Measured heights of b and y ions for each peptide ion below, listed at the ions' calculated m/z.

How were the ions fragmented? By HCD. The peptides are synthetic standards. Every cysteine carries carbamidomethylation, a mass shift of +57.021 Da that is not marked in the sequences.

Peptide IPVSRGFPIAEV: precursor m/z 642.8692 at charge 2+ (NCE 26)
#1 (1171.65,30) [y11]
#2 (1167.65,23) [b11]
#3 (1074.59,28) [y10]
#4 (1038.61,90) [b10]
#5 (975.53,20) [y9]
#6 (967.57,86) [b9]
#7 (888.49,2) [y8]
#8 (854.49,24) [b8]
#9 (757.44,89) [b7]
#10 (675.37,2) [y6]
#11 (610.37,2) [b6]
#12 (586.33,66) [y11 2+]
#13 (584.33,100) [b11 2+]
#14 (553.35,5) [b5]
#15 (528.30,85) [y5]
#16 (519.81,43) [b10 2+]
#17 (484.29,29) [b9 2+]
#18 (431.25,1) [y4]
#19 (427.75,47) [b8 2+]
#20 (397.24,1) [b4]
#21 (379.22,7) [b7 2+]
#22 (318.17,27) [y3]
#23 (310.21,6) [b3]
#24 (247.13,25) [y2]
#25 (211.14,24) [b2]
#26 (118.09,10) [y1]

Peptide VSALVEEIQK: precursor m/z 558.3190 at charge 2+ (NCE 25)
#1 (1016.56,29) [y9]
#2 (929.53,58) [y8]
#3 (858.49,41) [y7]
#4 (745.41,100) [y6]
#5 (728.38,9) [b7]
#6 (646.34,64) [y5]
#7 (517.30,12) [y4]
#8 (508.78,7) [y9 2+]
#9 (470.30,12) [b5]
#10 (465.27,8) [y8 2+]
#11 (429.75,6) [y7 2+]
#12 (371.23,29) [b4]
#13 (275.17,8) [y2]
#14 (258.14,30) [b3]
#15 (187.11,42) [b2]
#16 (147.11,25) [y1]

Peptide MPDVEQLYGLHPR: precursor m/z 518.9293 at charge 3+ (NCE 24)
#1 (1211.65,1) [y10]
#2 (1146.55,1) [b10]
#3 (1112.58,1) [y9]
#4 (1033.47,2) [b9]
#5 (983.54,2) [y8]
#6 (855.48,5) [y7]
#7 (813.38,11) [b7]
#8 (742.40,16) [y6]
#9 (712.37,100) [y12 2+]
#10 (700.30,12) [b6]
#11 (663.84,26) [y11 2+]
#12 (642.31,4) [b11 2+]
#13 (606.33,7) [y10 2+]
#14 (579.34,27) [y5]
#15 (572.24,3) [b5]
#16 (556.80,8) [y9 2+]
#17 (522.31,3) [y4]
#18 (492.27,3) [y8 2+]
#19 (443.20,3) [b4]
#20 (428.25,2) [y7 2+]
#21 (409.23,11) [y3]
#22 (371.70,11) [y6 2+]
#23 (344.13,2) [b3]
#24 (290.17,5) [y5 2+]
#25 (272.17,10) [y2]
#26 (261.66,1) [y4 2+]
#27 (229.10,2) [b2]
#28 (205.12,2) [y3 2+]
#29 (175.12,1) [y1]

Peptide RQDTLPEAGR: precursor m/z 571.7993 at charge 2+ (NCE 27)
#1 (986.49,28) [y9]
#2 (968.48,17) [b9]
#3 (911.46,9) [b8]
#4 (858.43,10) [y8]
#5 (840.42,75) [b7]
#6 (743.40,78) [y7]
#7 (711.38,2) [b6]
#8 (642.36,9) [y6]
#9 (614.33,38) [b5]
#10 (529.27,14) [y5]
#11 (501.24,6) [b4]
#12 (484.74,3) [b9 2+]
#13 (456.23,3) [b8 2+]
#14 (400.19,91) [b3]
#15 (303.18,100) [y3]
#16 (285.17,8) [b2]
#17 (232.14,2) [y2]
#18 (175.12,20) [y1]

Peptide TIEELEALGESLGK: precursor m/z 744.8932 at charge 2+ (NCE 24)
#1 (1274.65,74) [y12]
#2 (1172.57,2) [b11]
#3 (1145.60,33) [y11]
#4 (1085.54,3) [b10]
#5 (1016.56,47) [y10]
#6 (956.49,4) [b9]
#7 (903.48,100) [y9]
#8 (899.47,12) [b8]
#9 (786.39,18) [b7]
#10 (774.44,59) [y8]
#11 (715.35,11) [b6]
#12 (703.40,42) [y7]
#13 (694.37,3) [y13 2+]
#14 (637.83,16) [y12 2+]
#15 (590.31,91) [y6]
#16 (586.31,13) [b5]
#17 (533.29,12) [y5]
#18 (508.78,3) [y10 2+]
#19 (473.22,38) [b4]
#20 (404.25,18) [y4]
#21 (344.18,26) [b3]
#22 (317.22,7) [y3]
#23 (215.14,63) [b2]
#24 (204.13,21) [y2]
#25 (147.11,5) [y1]

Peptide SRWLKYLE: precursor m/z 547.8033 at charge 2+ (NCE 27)
#1 (947.55,6) [b7]
#2 (851.47,4) [y6]
#3 (834.46,37) [b6]
#4 (671.40,68) [b5]
#5 (665.39,2) [y5]
#6 (552.30,9) [y4]
#7 (543.30,35) [b4]
#8 (474.28,100) [b7 2+]
#9 (430.22,4) [b3]
#10 (424.21,11) [y3]
#11 (417.73,38) [b6 2+]
#12 (336.20,2) [b5 2+]
#13 (261.14,50) [y2]
#14 (244.14,7) [b2]
#15 (148.06,14) [y1]

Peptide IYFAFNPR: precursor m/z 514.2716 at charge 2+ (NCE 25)
#1 (914.45,16) [y7]
#2 (756.37,1) [b6]
#3 (751.39,100) [y6]
#4 (642.33,1) [b5]
#5 (604.32,26) [y5]
#6 (533.28,17) [y4]
#7 (495.26,2) [b4]
#8 (457.73,3) [y7 2+]
#9 (424.22,6) [b3]
#10 (386.21,4) [y3]
#11 (376.20,6) [y6 2+]
#12 (277.15,31) [b2]
#13 (272.17,3) [y2]
#14 (267.15,1) [y4 2+]
#15 (175.12,1) [y1]

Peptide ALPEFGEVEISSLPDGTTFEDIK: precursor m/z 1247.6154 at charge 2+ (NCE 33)
#1 (1936.94,2) [y18]
#2 (1750.87,4) [y16]
#3 (1651.81,9) [y15]
#4 (1522.76,11) [y14]
#5 (1409.68,28) [y13]
#6 (1322.65,15) [y12]
#7 (1235.62,12) [y11]
#8 (1172.58,1) [b11]
#9 (1155.55,3) [y21 2+]
#10 (1122.53,100) [y10]
#11 (1085.55,2) [b10]
#12 (1025.48,4) [y9]
#13 (972.47,11) [b9]
#14 (910.45,40) [y8]
#15 (853.43,5) [y7]
#16 (843.42,8) [b8]
#17 (752.38,16) [y6]
#18 (744.36,10) [b7]
#19 (651.33,14) [y5]
#20 (615.31,4) [b6]
#21 (558.29,4) [b5]
#22 (504.27,12) [y4]
#23 (411.22,5) [b4]
#24 (375.22,9) [y3]
#25 (282.18,3) [b3]
#26 (260.20,14) [y2]
#27 (185.13,3) [b2]
#28 (147.11,7) [y1]

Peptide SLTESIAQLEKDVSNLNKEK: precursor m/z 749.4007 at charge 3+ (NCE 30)
#1 (1416.77,2) [y12]
#2 (1315.67,3) [b12]
#3 (1303.69,3) [y11]
#4 (1174.64,2) [y10]
#5 (1046.55,5) [y9]
#6 (1023.54,100) [y18 2+]
#7 (973.02,34) [y17 2+]
#8 (931.52,4) [y8]
#9 (908.49,50) [y16 2+]
#10 (864.98,16) [y15 2+]
#11 (832.45,12) [y7]
#12 (830.43,2) [b8]
#13 (808.44,34) [y14 2+]
#14 (772.92,8) [y13 2+]
#15 (745.42,3) [y6]
#16 (708.89,4) [y12 2+]
#17 (652.35,4) [y11 2+]
#18 (631.38,1) [y5]
#19 (587.82,3) [y10 2+]
#20 (518.29,4) [y4]
#21 (466.26,3) [y8 2+]
#22 (431.21,4) [b4]
#23 (416.73,2) [y7 2+]
#24 (404.25,2) [y3]
#25 (302.17,11) [b3]
#26 (276.16,2) [y2]
#27 (201.12,43) [b2]
#28 (147.11,4) [y1]

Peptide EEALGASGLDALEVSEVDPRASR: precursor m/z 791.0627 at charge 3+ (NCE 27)
#1 (1057.05,13) [y21 2+]
#2 (1021.53,19) [y20 2+]
#3 (964.99,100) [y19 2+]
#4 (936.48,22) [y18 2+]
#5 (900.96,52) [y17 2+]
#6 (857.44,26) [y16 2+]
#7 (828.93,9) [y15 2+]
#8 (828.41,2) [b9]
#9 (772.39,13) [y14 2+]
#10 (714.88,12) [y13 2+]
#11 (679.36,3) [y12 2+]
#12 (658.30,2) [b7]
#13 (622.82,4) [y11 2+]
#14 (586.34,55) [y5]
#15 (571.27,4) [b6]
#16 (558.29,3) [y10 2+]
#17 (508.76,2) [y9 2+]
#18 (500.24,3) [b5]
#19 (443.21,5) [b4]
#20 (333.19,2) [y3]
#21 (330.13,34) [b3]
#22 (293.67,11) [y5 2+]
#23 (259.09,16) [b2]
#24 (175.12,2) [y1]

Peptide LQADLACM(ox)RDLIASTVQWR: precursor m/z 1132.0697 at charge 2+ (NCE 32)
#1 (1574.77,15) [b14]
#2 (1487.73,17) [b13]
#3 (1190.53,22) [b10]
#4 (1188.64,35) [y10]
#5 (1073.61,83) [y9]
#6 (1011.50,16) [y17 2+]
#7 (960.53,33) [y8]
#8 (918.47,100) [y15 2+]
#9 (847.44,77) [y7]
#10 (776.40,29) [y6]
#11 (689.37,20) [y5]
#12 (672.87,23) [y11 2+]
#13 (588.33,28) [y4]
#14 (489.26,25) [y3]
#15 (428.21,26) [b4]
#16 (361.20,17) [y2]
#17 (242.15,41) [b2]
#18 (175.12,76) [y1]

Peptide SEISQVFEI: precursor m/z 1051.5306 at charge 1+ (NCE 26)
#1 (920.44,31) [b8]
#2 (791.39,32) [b7]
#3 (722.37,6) [y6]
#4 (644.33,100) [b6]
#5 (635.34,8) [y5]
#6 (545.26,42) [b5]
#7 (417.20,14) [b4]
#8 (408.21,4) [y3]
#9 (330.17,32) [b3]
#10 (261.14,4) [y2]
#11 (217.08,15) [b2]

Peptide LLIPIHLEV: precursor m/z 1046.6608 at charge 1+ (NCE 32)
#1 (929.58,17) [b8]
#2 (820.49,13) [y7]
#3 (800.54,27) [b7]
#4 (707.41,100) [y6]
#5 (687.46,49) [b6]
#6 (610.36,3) [y5]
#7 (550.40,4) [b5]
#8 (497.27,78) [y4]
#9 (437.31,15) [b4]
#10 (340.26,11) [b3]
#11 (227.18,21) [b2]

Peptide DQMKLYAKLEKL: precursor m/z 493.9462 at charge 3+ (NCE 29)
#1 (1220.63,3) [b10]
#2 (1091.59,5) [b9]
#3 (977.60,13) [y8]
#4 (864.52,14) [y7]
#5 (850.41,13) [b7]
#6 (779.38,14) [b6]
#7 (701.46,19) [y6]
#8 (674.87,46) [b11 2+]
#9 (630.42,20) [y5]
#10 (618.87,100) [y10 2+]
#11 (616.31,27) [b5]
#12 (610.82,12) [b10 2+]
#13 (553.35,43) [y9 2+]
#14 (546.30,7) [b9 2+]
#15 (503.23,8) [b4]
#16 (502.32,42) [y4]
#17 (489.31,17) [y8 2+]
#18 (432.76,11) [y7 2+]
#19 (389.24,13) [y3]
#20 (375.13,9) [b3]
#21 (351.23,14) [y6 2+]
#22 (315.71,16) [y5 2+]
#23 (260.20,25) [y2]
#24 (251.67,4) [y4 2+]
#25 (244.09,79) [b2]
#26 (132.10,52) [y1]